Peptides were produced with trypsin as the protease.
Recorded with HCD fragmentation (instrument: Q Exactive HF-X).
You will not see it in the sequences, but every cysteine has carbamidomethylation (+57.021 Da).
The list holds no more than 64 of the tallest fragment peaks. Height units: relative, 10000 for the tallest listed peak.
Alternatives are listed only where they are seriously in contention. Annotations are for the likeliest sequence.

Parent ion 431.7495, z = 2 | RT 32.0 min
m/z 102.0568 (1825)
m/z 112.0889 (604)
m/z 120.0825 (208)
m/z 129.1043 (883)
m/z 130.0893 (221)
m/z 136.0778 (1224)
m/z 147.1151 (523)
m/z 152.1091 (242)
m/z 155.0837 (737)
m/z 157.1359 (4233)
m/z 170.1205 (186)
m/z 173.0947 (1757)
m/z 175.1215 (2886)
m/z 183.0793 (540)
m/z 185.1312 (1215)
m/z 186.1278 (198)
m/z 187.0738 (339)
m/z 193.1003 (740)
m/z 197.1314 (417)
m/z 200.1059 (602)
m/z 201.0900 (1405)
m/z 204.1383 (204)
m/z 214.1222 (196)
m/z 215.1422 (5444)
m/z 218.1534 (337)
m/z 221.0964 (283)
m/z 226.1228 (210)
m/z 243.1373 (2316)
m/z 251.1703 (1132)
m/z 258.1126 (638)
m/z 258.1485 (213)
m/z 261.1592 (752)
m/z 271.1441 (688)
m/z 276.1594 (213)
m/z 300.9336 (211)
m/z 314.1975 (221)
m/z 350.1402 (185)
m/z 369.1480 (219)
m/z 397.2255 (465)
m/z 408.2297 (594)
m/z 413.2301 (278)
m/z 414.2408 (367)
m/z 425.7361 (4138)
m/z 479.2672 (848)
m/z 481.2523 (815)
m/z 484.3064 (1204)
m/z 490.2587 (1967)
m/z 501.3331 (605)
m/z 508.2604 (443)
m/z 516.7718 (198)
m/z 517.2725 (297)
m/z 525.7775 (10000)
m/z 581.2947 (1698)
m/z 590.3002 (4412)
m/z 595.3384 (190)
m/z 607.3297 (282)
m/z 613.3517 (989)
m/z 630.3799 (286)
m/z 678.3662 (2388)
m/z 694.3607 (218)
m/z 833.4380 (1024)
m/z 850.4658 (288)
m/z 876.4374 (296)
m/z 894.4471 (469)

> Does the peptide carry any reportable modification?
No, nothing to report.

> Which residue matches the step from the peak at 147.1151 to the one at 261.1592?
Peak-to-peak difference 114.0441; matches asparagine (N), residue mass 114.0429.

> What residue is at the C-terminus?
Lysine, symbol K.

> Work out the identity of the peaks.
590.3002 -> y5-NH3 | 157.1359 -> a2 | 678.3662 -> y6 | 185.1312 -> b2 | 129.1043 -> y1-H2O | 479.2672 -> y4 | 261.1592 -> y2 | 271.1441 -> internal AQA | 408.2297 -> y3 | 147.1151 -> y1 | 607.3297 -> y5 | 130.0893 -> y1-NH3 | 120.0825 -> Imm-F

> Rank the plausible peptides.
AIAQAFNK (prob. 99%)

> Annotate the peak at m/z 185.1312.
Ion: b2. m/z: 185.1312. Corresponds to the first 2 residues (AI), charge 1+.

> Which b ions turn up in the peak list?
b2.